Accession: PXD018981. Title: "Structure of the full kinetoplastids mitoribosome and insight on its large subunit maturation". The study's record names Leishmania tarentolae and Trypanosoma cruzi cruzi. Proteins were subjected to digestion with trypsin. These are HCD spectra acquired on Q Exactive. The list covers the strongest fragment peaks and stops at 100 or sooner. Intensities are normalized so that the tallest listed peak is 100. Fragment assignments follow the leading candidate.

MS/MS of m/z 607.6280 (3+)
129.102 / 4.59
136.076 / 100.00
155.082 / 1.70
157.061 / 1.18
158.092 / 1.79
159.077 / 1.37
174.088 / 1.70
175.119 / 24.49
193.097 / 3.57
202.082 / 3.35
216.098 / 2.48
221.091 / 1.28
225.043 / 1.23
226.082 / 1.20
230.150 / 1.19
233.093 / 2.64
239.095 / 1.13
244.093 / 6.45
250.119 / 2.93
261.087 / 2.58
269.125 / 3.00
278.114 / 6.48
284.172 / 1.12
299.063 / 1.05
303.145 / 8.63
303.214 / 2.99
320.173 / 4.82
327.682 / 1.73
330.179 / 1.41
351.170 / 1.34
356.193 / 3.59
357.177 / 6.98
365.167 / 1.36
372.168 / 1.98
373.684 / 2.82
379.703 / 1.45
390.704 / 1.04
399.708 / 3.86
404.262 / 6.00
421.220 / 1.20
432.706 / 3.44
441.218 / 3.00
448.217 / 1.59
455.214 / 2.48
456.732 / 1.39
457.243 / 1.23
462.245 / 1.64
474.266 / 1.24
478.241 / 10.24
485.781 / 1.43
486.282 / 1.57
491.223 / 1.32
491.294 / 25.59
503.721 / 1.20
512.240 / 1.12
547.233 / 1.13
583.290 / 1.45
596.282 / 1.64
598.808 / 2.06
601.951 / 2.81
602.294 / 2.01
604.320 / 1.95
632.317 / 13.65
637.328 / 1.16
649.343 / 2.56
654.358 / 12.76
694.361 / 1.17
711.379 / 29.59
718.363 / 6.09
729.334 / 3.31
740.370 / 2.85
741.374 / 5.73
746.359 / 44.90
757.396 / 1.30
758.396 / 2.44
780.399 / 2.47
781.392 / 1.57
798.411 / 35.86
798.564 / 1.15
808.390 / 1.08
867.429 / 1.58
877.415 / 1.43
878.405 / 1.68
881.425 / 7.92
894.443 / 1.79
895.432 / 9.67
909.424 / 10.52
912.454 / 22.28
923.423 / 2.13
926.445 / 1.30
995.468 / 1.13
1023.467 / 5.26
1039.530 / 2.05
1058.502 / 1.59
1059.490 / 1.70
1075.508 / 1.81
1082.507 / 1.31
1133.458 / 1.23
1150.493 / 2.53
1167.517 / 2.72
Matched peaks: 136.076 immonium Y, 155.082 int. GP, 158.092 y1-17, 159.077 int. TG, 174.088 int. NS-28, 175.119 y1, 193.097 int. GY-28, 202.082 int. NS, 221.091 int. GY, 230.150 int. TK, 250.119 int. NY-28, 269.125 int. PGN, 278.114 int. NY, 303.145 b2-17, 303.214 y2, 320.173 b2, 327.682 y5^2+, 356.193 y6^2+, 365.167 b7-17^2+, 373.684 b7^2+, 390.704 y7-18^2+, 399.708 y7^2+, 404.262 y3, 421.220 b3, 448.217 y8-17^2+, 455.214 b8^2+, 456.732 y8^2+, 474.266 y4-17, 478.241 b4, 491.294 y4, 503.721 b9-17^2+, 512.240 b9^2+, 601.951 prec-17^3+, 604.320 a6, 632.317 b6, 637.328 y5-17, 654.358 y5, 711.379 y6, 718.363 a7, 729.334 b7-17, 746.359 b7, 780.399 y7-18, 781.392 y7-17, 798.411 y7, 881.425 a8, 894.443 y8-18, 895.432 y8-17, 909.424 b8, 912.454 y8, 995.468 a9, 1023.467 b9, 1075.508 y9, 1150.493 b11-17, 1167.517 b11
Putative peptide: YRTGPGNYNSGYSTKR
Conf.: near certain
Modifications: none; Elemental formula: C78H117N25O26; Theoretical neutral mass: 1819.8602 Da; Error: +1.1 ppm; Explained intensity: 83%; Backbone bonds with an ion: 13 of 15; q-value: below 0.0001; Species: Leishmania tarentolae; Order not shown by the fragments: Y1-R2, P5-G6